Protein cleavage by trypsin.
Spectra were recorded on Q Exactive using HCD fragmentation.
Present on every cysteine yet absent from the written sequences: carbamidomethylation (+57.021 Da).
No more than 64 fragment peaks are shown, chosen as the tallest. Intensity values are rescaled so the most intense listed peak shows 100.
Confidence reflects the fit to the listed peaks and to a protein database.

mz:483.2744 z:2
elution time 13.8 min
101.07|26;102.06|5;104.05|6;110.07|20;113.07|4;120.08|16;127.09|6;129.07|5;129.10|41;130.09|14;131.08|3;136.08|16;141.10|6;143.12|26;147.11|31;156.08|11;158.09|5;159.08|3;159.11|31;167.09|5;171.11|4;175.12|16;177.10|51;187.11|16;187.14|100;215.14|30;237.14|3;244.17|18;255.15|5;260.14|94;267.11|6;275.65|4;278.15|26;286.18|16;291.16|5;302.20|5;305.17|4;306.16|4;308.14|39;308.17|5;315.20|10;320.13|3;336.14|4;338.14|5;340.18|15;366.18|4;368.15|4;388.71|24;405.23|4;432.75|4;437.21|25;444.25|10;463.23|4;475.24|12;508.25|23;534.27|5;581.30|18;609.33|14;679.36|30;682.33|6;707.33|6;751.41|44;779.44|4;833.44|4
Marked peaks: immonium E at 102.06 | immonium H at 110.07 | y1-H2O at 129.10 | y1-NH3 at 130.09 | y1 at 147.11 | a2 at 187.14 | b2 at 215.14 | y2 at 244.17 | b3 at 286.18 | y5^2+ at 291.16 | int. AVH at 308.17 | y3 at 315.20 | int. HEA-H2O at 320.13 | int. HEA at 338.14 | int. VHE at 366.18 | y8^2+ at 432.75 | int. AVHE at 437.21 | y4 at 444.25 | y5 at 581.30 | y7 at 751.41
What it could be:
#1 TLAVHEAPK (prob. 99%)
Molecular formula: C43H72N12O13
Calculated monoisotopic mass: 964.5342 Da
Error: +0.1 ppm
Explained intensity: 40%
Cleavages seen: 8 of 8
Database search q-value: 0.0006
Precursor neutral mass: 964.534 Da
Order not shown by the fragments: none